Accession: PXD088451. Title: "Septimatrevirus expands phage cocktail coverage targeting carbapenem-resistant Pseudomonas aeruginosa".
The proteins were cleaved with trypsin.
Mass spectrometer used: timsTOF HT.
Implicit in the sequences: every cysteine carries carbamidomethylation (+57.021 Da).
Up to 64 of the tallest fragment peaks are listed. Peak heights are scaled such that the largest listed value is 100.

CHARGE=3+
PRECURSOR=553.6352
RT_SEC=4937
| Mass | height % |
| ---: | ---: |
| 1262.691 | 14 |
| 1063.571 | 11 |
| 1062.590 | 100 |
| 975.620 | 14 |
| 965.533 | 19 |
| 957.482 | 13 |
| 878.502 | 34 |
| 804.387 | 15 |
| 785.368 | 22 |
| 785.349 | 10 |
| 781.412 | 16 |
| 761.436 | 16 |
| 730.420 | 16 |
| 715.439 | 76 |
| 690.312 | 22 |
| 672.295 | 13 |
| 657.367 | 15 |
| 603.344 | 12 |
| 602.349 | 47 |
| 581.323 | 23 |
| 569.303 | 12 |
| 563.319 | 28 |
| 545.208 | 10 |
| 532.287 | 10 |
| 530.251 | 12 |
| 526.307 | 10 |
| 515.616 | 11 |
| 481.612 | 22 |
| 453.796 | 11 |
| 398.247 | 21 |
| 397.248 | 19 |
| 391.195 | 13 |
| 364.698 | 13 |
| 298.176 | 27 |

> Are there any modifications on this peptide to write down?
No, none to report.

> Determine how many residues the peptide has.
A total of 15 residues.

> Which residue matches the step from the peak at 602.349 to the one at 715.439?
The interval measures 113.090 and matches leucine or isoleucine (L/I), residue mass 113.084.

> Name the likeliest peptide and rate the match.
{"AEPVTVPSYINDIIK": "high"}

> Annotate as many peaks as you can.
ion	m/z
int PVT	298.176
int PVTV	397.248
y10^2+	581.323
y5	602.349
int PSYIND	690.312
y6	715.439
b8	781.412
y7	878.502
y8	965.533
y9	1062.590
y11	1262.691

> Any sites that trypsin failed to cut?
Count: 0.

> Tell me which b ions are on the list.
b8.

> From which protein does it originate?
Internal (Core) protein (A0A6M4B765, Pseudomonas phage), residues 478 to 492.

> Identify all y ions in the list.
y5, y6, y7, y8, y9, y10 and y11.